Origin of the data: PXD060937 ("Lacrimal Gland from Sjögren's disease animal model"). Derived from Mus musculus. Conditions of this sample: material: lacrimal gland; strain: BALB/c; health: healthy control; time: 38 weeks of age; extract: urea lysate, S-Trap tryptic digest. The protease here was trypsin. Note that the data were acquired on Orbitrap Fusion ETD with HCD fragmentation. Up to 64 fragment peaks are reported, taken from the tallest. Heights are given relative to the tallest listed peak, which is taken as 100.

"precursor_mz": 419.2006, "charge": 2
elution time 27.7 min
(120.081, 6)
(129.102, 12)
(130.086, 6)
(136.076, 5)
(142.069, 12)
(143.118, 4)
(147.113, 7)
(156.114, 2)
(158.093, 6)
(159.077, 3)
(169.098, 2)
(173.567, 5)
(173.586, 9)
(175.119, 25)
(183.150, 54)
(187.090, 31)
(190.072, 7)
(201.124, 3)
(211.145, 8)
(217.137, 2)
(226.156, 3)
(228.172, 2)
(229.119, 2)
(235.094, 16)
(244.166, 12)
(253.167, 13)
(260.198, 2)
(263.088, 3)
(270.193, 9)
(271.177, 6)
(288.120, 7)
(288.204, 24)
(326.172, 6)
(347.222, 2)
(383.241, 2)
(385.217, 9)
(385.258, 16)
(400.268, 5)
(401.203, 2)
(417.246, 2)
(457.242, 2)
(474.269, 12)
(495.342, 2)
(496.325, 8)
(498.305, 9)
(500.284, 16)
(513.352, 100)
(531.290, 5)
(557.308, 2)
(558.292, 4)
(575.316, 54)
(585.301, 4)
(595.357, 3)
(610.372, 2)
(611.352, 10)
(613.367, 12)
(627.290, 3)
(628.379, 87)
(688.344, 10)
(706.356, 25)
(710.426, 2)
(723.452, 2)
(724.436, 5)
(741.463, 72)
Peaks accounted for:
175.12  y1
288.20  y2
417.25  y3
474.27  y4
575.32  y5
706.36  y6
263.09  b2
158.09  y1-NH3
270.19  y2-H2O
271.18  y2-NH3
457.24  y4-NH3
557.31  y5-H2O
558.29  y5-NH3
688.34  y6-H2O
235.09  a2
288.12  internal-TGE
401.20  internal-TGEL
Call: MMTGELR
How sure: 0.99
Molecular formula: C33H60N10O11S2 | Share of listed intensity explained: 26% | From protein: Lactoperoxidase (Lpo, Q5SW46) | Protein positions: 527-533 | Protein's organism: Mus musculus